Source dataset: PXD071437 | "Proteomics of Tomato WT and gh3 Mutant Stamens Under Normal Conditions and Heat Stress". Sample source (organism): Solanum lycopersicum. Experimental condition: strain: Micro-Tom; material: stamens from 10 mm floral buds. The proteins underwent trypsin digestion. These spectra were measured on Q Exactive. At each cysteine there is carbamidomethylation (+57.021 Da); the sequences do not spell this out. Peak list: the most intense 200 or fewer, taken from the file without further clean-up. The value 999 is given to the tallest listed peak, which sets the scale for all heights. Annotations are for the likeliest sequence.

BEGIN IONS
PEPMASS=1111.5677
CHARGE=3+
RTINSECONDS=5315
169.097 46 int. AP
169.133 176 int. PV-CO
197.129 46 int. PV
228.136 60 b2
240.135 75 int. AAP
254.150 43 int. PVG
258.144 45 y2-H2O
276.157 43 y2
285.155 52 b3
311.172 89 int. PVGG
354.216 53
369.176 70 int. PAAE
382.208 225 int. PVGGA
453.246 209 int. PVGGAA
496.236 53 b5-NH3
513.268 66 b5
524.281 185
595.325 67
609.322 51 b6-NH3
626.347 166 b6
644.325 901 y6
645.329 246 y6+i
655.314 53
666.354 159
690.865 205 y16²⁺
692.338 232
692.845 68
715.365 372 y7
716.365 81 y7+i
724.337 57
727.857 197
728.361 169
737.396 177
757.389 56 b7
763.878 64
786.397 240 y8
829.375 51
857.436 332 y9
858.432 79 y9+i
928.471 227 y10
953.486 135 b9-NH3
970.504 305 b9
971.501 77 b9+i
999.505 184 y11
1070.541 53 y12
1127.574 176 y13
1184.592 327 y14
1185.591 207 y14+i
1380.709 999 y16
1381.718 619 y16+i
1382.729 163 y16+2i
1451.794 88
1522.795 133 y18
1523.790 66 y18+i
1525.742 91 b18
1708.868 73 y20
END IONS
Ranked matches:
* NLGDLIMNVGAGGGGGAAVSVAAPVGGAAAAAAPAAEEK | confident
Modifications: none
Chemical formula: C141H234N42O49S
Calculated monoisotopic mass: 3331.6831 Da
Mass error: -0.5 ppm
Share of listed intensity explained: 83%
Bond coverage: 20 of 38
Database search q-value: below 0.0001
Source protein: 60S acidic ribosomal protein P1 (LOC101257793, A0A3Q7EBE5)
Residues: 54-92
Measured neutral mass: 3331.681 Da
Order not shown by the fragments: N1-L2, D4-L5, N8-V9, G10-A18, S20-V21, P24-V25, P34-E37, E38-K39